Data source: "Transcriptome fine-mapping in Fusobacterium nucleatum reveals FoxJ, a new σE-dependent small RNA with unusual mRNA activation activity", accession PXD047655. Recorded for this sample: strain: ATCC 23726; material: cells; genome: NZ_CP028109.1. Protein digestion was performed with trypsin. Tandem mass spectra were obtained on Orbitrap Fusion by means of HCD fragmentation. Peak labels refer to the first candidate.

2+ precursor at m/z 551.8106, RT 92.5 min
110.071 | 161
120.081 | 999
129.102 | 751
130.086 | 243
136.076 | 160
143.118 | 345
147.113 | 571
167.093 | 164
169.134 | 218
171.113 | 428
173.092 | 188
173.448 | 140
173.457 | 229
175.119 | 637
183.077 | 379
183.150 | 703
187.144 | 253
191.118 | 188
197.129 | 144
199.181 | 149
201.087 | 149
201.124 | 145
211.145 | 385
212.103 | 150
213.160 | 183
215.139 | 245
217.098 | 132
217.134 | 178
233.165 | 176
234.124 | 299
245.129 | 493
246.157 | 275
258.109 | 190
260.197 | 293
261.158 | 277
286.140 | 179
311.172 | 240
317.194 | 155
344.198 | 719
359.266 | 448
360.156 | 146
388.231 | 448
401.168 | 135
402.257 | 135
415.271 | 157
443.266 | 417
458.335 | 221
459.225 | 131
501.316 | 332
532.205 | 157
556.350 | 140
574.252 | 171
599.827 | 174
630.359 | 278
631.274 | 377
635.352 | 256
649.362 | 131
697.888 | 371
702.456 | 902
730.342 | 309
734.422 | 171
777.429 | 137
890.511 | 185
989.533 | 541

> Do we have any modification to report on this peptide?
Yes - deamidation on N3.

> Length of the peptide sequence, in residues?
10 residues long.

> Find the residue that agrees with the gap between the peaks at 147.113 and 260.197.
The match is leucine or isoleucine (L/I): gap 113.084, residue mass 113.084.

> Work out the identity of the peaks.
147.113 is y1+ +K, 260.197 is y2+ +L, 359.266 is y3+ +V, 458.335 is y4+ +V, 702.456 is y6+ +PF, 989.533 is y9+ +GN[Deamidated]D, 171.113 is b2+ +IG, 286.140 is b3+ +N[Deamidated], 401.168 is b4+ +D, 129.102 is y1-H2O+, 130.086 is y1-NH3+, 143.118 is a2+, 344.198 is int(PFV), 360.156 is int(DPF), 443.266 is int(PFVV), 459.225 is int(DPFV), 556.350 is int(PFVVL), 120.081 is immonium F

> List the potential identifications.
{"IGN[Deamidated]DPFVVLK": 0.99}

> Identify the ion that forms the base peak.
You are looking at immonium F at m/z 120.081, which corresponds to the immonium ion of phenylalanine.